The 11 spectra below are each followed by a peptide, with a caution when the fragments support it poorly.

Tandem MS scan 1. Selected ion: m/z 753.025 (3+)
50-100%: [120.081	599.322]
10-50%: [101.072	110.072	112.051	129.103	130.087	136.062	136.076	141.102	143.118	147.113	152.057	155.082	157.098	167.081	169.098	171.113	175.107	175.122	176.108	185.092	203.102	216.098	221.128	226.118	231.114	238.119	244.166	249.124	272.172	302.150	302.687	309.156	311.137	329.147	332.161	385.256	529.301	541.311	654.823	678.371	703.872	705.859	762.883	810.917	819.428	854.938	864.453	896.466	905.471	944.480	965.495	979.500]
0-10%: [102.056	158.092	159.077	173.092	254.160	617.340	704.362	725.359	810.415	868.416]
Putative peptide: TTFTALNGSS[Phospho]PRPTEISNGAR - high; or TTFTALNGS[Phospho]SPRPTEISNGAR - very low
These differ only in where the modification sits.
Labelled peaks, assuming the first: 102.056 is imm. E, 120.081 is imm. F, 158.092 is y_1-NH3, 175.107 is a_2, 175.122 is y_1, 185.092 is b_2-H2O, 203.102 is b_2, 332.161 is b_3-H2O, 599.322 is y_11++, 617.340 is y_6, 705.859 is y_14-H3PO4++, 762.883 is y_15-H3PO4++, 819.428 is y_16-H3PO4++, 854.938 is y_17-H3PO4++, 868.416 is y_16++, 905.471 is y_18-H3PO4++, 944.480 is y_9

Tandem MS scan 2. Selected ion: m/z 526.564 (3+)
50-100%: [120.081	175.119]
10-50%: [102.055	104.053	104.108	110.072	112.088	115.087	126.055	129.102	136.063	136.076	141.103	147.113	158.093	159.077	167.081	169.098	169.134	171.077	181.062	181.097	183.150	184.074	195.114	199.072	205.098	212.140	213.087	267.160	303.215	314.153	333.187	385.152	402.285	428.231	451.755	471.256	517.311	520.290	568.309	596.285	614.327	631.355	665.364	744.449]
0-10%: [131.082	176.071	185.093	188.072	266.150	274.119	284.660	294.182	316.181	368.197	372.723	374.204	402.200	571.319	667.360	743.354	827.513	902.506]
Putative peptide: ES[Phospho]SYESALNDVKR - low; or ESS[Phospho]YESALNDVKR - low; or ESSY[Phospho]ESALNDVKR - very low
These differ only in where the modification sits.
Labelled peaks, assuming the first: 102.055 is a_1, 112.088 is imm. R-NH3, 136.076 is imm. Y, 158.093 is y_1-NH3, 175.119 is y_1, 199.072 is b_2-H3PO4, 303.215 is y_2, 316.181 is y_5++, 372.723 is y_6++, 402.285 is y_3, 451.755 is y_8++, 517.311 is y_4, 614.327 is y_5-NH3, 631.355 is y_5, 902.506 is y_8

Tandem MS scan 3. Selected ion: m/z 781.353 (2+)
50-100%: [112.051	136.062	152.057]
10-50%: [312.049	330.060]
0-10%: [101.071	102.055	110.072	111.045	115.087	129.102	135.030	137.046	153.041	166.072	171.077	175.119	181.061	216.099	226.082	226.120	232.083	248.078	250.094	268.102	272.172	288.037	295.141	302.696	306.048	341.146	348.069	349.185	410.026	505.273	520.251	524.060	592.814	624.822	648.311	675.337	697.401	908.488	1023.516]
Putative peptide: AGSPQDGAT[Phospho]PPVTQR - high
Labelled peaks: 101.071 is a_2, 175.119 is y_1, 216.099 is b_3, 295.141 is b_4-H2O, 624.822 is y_12-H3PO4++, 697.401 is y_6, 908.488 is y_9-H3PO4, 1023.516 is y_10-H3PO4

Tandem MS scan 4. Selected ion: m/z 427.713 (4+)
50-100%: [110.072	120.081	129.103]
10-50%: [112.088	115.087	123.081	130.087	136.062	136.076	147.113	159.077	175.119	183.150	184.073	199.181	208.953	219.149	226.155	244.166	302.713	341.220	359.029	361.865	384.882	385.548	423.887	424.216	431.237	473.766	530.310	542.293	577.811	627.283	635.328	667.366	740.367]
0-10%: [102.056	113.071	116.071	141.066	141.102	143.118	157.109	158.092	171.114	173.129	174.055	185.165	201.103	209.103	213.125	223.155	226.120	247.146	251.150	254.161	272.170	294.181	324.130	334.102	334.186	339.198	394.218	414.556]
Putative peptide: DAHLNRPRPET[Phospho]PPK - high
Labelled peaks: 102.056 is imm. E, 110.072 is imm. H, 112.088 is imm. R-NH3, 129.103 is y_1-H2O, 130.087 is y_1-NH3, 147.113 is y_1, 159.077 is a_2, 171.114 is y_3++, 226.155 is y_2-H2O, 244.166 is y_2, 324.130 is b_3, 341.220 is y_3, 530.310 is y_9-H3PO4++, 635.328 is b_11-H3PO4++

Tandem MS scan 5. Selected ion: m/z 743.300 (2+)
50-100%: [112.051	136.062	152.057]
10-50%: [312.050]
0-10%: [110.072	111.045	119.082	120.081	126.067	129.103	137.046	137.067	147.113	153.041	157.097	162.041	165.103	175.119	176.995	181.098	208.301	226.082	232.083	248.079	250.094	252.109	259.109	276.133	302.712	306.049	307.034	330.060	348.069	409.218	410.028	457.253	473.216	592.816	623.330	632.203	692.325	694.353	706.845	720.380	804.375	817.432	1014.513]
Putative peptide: FQNT[Phospho]PPPS[Phospho]PGGAR - high
Labelled peaks: 120.081 is imm. F, 175.119 is y_1, 259.109 is b_2-NH3, 276.133 is b_2, 409.218 is y_9-H3PO4++, 457.253 is y_5, 473.216 is b_4-H3PO4, 623.330 is y_7-H3PO4, 720.380 is y_8-H3PO4, 817.432 is y_9-H3PO4

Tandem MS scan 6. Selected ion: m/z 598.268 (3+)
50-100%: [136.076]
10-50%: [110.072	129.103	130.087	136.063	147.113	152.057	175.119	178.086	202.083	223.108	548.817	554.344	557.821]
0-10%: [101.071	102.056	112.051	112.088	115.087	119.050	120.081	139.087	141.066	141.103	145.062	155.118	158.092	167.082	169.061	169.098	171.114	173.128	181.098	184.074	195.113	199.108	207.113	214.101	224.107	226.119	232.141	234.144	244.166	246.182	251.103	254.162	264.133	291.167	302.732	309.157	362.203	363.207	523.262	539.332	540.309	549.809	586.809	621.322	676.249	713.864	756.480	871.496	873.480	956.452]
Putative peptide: YSGGASS[Phospho]MTGDRPVTVK - low; or YSGGASSMT[Phospho]GDRPVTVK - very low
These differ only in where the modification sits.
Labelled peaks, assuming the first: 112.088 is imm. R-NH3, 129.103 is y_1-H2O, 130.087 is y_1-NH3, 136.076 is imm. Y, 147.113 is y_1, 202.083 is int(SGG), 223.108 is a_2, 246.182 is y_2, 251.103 is b_2, 586.809 is y_11-H3PO4++, 871.496 is y_8

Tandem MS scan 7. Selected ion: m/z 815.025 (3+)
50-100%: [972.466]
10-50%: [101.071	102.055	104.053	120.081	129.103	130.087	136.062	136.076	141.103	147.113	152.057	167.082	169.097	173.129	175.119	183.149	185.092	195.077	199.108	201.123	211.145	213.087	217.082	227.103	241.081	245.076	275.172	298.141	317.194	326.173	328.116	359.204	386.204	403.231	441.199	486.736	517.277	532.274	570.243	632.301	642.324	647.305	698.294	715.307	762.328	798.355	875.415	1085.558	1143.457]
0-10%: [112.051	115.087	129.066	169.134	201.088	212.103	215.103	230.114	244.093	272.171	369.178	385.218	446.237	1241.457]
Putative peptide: MSGLES[Phospho]QTDETVLPLDDEQGAK - low; or MS[Phospho]GLESQTDETVLPLDDEQGAK - very low; or MSGLESQTDET[Phospho]VLPLDDEQGAK - very low; or MSGLESQT[Phospho]DETVLPLDDEQGAK - very low
These differ only in where the modification sits.
Labelled peaks, assuming the first: 101.071 is imm. Q, 102.055 is imm. E, 104.053 is imm. M, 129.103 is y_1-H2O, 130.087 is y_1-NH3, 147.113 is y_1, 201.123 is y_2-NH3, 275.172 is y_3, 326.173 is int(PLD), 385.218 is y_4-H2O, 386.204 is y_4-NH3, 403.231 is y_4, 441.199 is int(PLDD), 486.736 is y_9++, 532.274 is y_5, 570.243 is int(PLDDE), 647.305 is y_6, 715.307 is b_7-H3PO4, 762.328 is y_7, 875.415 is y_8, 972.466 is y_9, 1085.558 is y_10

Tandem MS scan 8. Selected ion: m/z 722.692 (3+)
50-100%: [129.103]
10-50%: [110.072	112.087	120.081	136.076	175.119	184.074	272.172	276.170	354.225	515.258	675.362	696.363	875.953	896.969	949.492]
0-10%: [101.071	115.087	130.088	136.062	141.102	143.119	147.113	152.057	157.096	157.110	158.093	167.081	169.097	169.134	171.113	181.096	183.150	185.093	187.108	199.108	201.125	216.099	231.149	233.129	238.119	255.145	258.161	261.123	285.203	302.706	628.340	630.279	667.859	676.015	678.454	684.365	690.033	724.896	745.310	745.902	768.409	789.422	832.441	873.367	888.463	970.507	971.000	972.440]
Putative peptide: KFSQSVGPGAVRPES[Phospho]PMRR - very high
Labelled peaks: 101.071 is imm. Q, 112.087 is imm. R-NH3, 120.081 is imm. F, 157.110 is y_1-H2O, 158.093 is y_1-NH3, 175.119 is y_1, 258.161 is b_2-H2O, 276.170 is b_2, 628.340 is y_5-H3PO4, 667.859 is y_12-H3PO4++, 690.033 is p-H3PO4+++, 696.363 is y_13-H3PO4++, 745.902 is y_14-H3PO4++, 789.422 is y_15-H3PO4++, 888.463 is b_9, 896.969 is y_17-H3PO4++, 970.507 is y_18-H3PO4++, 971.000 is y_18-H3PO4++ isotope

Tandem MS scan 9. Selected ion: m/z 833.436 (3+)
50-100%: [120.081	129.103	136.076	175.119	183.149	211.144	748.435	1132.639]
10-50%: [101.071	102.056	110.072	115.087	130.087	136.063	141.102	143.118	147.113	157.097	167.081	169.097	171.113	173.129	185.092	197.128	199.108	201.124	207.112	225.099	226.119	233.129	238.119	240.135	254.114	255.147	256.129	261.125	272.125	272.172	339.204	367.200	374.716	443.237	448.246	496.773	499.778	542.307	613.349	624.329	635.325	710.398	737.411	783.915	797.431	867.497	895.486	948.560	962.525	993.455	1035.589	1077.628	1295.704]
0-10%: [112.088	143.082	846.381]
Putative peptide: S[Phospho]RPPSQLFPIYPSSLPYTLVR - low; or SRPPS[Phospho]QLFPIYPSSLPYTLVR - low
These differ only in where the modification sits.
Labelled peaks, assuming the first: 101.071 is imm. Q, 112.088 is imm. R-NH3, 120.081 is imm. F, 136.076 is imm. Y, 175.119 is y_1, 254.114 is int(PSS-H2O), 272.125 is int(PSS), 374.716 is y_6++, 448.246 is b_8-H3PO4++, 496.773 is b_9-H3PO4++, 635.325 is b_6-H3PO4, 748.435 is y_6, 846.381 is b_7, 895.486 is b_8-H3PO4, 948.560 is y_8, 993.455 is b_8, 1035.589 is y_9, 1132.639 is y_10, 1295.704 is y_11

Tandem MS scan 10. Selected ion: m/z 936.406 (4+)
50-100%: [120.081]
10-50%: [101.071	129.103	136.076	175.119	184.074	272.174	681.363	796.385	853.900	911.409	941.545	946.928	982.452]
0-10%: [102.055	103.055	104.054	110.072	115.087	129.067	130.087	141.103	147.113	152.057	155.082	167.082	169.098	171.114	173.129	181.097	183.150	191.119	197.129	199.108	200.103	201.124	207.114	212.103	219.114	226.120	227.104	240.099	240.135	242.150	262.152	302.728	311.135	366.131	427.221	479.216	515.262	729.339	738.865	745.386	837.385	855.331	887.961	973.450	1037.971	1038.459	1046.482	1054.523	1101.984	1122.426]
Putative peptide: YPS[Phospho]AENLESSFFAQQAADDDDEESEKRSEVIR - low; or Y[Phospho]PSAENLESSFFAQQAADDDDEESEKRSEVIR - very low; or YPSAENLES[Phospho]SFFAQQAADDDDEESEKRSEVIR - very low; or YPSAENLESS[Phospho]FFAQQAADDDDEESEKRSEVIR - very low
These differ only in where the modification sits.
Labelled peaks, assuming the first: 101.071 is imm. Q, 102.055 is imm. E, 120.081 is imm. F, 136.076 is imm. Y, 175.119 is y_1, 191.119 is int(FA-CO), 200.103 is int(AQ), 219.114 is int(FA), 681.363 is y_11++, 738.865 is y_12++, 796.385 is y_13++, 853.900 is y_14++, 855.331 is b_7, 911.409 is y_15++, 946.928 is y_16++, 973.450 is y_17-H2O++, 982.452 is y_17++, 1037.971 is y_18-NH3++, 1046.482 is y_18++, 1101.984 is y_19-NH3++

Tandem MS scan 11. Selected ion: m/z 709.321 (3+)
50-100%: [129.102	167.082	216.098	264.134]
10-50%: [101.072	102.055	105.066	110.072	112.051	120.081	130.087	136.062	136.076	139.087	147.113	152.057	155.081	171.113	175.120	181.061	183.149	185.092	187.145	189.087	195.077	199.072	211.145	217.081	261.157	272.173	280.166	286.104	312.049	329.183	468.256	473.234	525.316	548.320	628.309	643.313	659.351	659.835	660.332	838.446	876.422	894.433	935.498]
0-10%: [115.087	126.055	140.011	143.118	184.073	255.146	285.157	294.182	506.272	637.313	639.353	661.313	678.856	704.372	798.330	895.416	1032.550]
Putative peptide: TLEDDHSPAVPS[Phospho]PLNPDNK - moderate; or TLEDDHS[Phospho]PAVPSPLNPDNK - very low
These differ only in where the modification sits.
Labelled peaks, assuming the first: 102.055 is imm. E, 110.072 is imm. H, 129.102 is y_1-H2O, 130.087 is y_1-NH3, 147.113 is y_1, 187.145 is a_2, 261.157 is y_2, 473.234 is y_4, 659.351 is y_13-H3PO4++, 798.330 is b_7

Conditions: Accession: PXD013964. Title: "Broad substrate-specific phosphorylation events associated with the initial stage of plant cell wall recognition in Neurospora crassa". The material is from Neurospora crassa. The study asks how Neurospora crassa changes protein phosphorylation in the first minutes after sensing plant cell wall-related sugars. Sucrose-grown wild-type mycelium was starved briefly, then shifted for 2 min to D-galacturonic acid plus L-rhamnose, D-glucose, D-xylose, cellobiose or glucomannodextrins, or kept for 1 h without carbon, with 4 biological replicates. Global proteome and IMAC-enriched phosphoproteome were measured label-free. Digestion: trypsin. Tandem mass spectra were obtained on Q Exactive.